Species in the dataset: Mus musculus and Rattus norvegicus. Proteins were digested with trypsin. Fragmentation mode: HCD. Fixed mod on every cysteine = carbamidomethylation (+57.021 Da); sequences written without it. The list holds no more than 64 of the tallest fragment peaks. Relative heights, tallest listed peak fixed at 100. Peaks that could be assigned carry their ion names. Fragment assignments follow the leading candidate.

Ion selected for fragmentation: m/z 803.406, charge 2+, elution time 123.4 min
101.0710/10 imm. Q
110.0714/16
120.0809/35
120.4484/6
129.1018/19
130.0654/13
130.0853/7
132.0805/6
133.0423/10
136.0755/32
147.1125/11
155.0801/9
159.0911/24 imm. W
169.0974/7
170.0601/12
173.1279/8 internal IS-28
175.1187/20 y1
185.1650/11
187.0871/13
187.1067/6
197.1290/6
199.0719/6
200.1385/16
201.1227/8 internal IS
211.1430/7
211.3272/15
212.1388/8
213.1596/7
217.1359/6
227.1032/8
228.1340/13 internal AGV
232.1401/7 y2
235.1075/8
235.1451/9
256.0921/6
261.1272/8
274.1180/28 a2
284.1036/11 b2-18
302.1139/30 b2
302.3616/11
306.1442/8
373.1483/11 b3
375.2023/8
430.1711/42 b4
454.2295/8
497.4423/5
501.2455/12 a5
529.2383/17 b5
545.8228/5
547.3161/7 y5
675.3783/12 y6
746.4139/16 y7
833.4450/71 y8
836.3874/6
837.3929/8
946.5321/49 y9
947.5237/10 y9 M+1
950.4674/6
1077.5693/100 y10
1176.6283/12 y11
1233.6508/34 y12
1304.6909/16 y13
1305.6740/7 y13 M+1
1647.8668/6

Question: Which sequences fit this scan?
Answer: DWAGVMISAQTLTGR, near certain